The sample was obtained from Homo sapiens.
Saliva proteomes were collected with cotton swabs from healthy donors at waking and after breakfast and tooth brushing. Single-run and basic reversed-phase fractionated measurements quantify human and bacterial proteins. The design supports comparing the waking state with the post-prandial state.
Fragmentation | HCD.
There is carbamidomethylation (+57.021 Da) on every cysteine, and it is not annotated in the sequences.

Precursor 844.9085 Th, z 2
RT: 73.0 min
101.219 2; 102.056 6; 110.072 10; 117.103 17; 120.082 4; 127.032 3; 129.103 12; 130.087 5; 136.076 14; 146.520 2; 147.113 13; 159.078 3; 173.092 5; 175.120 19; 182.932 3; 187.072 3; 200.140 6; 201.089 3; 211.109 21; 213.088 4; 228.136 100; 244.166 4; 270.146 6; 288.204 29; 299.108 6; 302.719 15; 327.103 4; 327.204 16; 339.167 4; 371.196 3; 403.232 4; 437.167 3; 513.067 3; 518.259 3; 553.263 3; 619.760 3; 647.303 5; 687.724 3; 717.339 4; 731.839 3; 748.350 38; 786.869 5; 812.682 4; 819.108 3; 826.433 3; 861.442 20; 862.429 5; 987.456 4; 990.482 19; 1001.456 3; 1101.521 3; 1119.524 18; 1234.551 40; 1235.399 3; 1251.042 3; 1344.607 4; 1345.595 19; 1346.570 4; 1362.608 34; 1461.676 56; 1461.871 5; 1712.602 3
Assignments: 175.120 y1 +R | 288.204 y2 +L | 403.232 y3 +D | 518.259 y4 +D | 647.303 y5 +E | 748.350 y6 +T | 861.442 y7 +I | 990.482 y8 +E | 1119.524 y9 +E | 1234.551 y10 +D | 1362.608 y11 +Q | 1461.676 y12 +V | 228.136 b2 +VQ | 327.204 b3 +V | 1101.521 y9-H2O | 1344.607 y11-H2O | 1345.595 y11-NH3 | 211.109 b2-NH3 | 553.263 b5-NH3 | 200.140 a2 | 102.056 imm. E
ID: VQVQDEEITEDDLR
Estimated confidence: confident, 99%
Molecular formula: C69H113N19O30
Monoisotopic mass: 1687.7901 Da
Precursor error: +7.3 ppm
Explained intensity: 69%
Stretches of unproven order: V1-Q2